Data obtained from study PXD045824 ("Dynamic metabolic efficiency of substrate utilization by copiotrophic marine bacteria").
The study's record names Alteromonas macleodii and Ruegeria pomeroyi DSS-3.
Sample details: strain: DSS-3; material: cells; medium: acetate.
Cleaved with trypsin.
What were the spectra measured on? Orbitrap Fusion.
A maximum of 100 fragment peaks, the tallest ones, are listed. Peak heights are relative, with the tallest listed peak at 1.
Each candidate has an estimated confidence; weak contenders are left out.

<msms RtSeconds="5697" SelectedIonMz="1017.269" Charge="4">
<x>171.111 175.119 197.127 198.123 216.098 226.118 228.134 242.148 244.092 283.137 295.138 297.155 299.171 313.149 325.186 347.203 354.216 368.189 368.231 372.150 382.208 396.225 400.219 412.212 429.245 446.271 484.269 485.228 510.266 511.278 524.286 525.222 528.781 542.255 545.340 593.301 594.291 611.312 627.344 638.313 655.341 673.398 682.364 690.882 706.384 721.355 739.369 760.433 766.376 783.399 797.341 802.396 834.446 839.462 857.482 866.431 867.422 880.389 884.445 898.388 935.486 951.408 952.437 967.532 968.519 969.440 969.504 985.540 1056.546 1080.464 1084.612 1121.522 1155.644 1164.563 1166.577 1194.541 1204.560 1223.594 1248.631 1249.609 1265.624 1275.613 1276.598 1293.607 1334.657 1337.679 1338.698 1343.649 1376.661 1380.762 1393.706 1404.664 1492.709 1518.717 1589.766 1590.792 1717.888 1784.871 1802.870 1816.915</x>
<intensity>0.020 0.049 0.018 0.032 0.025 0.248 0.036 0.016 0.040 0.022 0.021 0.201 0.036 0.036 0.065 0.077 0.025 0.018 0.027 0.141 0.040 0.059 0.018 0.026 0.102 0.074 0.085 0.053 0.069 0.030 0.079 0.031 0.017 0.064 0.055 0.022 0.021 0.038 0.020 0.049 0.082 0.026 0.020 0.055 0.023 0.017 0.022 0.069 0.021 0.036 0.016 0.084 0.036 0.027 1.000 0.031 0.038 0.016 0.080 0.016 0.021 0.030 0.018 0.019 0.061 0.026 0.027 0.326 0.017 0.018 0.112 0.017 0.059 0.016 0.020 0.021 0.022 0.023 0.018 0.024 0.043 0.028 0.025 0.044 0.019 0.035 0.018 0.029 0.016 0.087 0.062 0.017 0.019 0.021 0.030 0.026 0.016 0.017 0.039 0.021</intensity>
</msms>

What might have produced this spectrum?
1. NEQLGIQTPQGVQPVQPQTHMAMTAPQAVQPSQVVTAR (very strong)

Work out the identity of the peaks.
y1 175.119; y3 347.203; y4 446.271; y5 545.340; y6 673.398; y7 760.433; y8 857.482; y8++ 429.245; y9 985.540; y10 1084.612; y11 1155.644; y13 1380.762; y13++ 690.882; b2 244.092; b3 372.150; b5 542.255; b6 655.341; b7 783.399; b8 884.445; b11 1166.577; b13 1393.706; b16 1717.888; b25++ 1343.649; y9-H2O 967.532; y9-NH3 968.519; y9-H2O++ 484.269; y13-NH3++ 682.364; b6-NH3 638.313; b7-NH3 766.376; b8-H2O 866.431; b8-NH3 867.422; b25-H2O++ 1334.657; a2 216.098; a6 627.344; LG internal 171.111; PV internal 197.127; PQ-CO internal 198.123; PQ internal 226.118; VQ internal 228.134; QL internal 242.148; PQG internal 283.137; QPS-H2O internal 295.138; APQ internal 297.155; QLG internal 299.171; QPS internal 313.149; VQP internal 325.186; PQGV internal 382.208; PQAV internal 396.225; GIQT internal 400.219; PQGVQ internal 510.266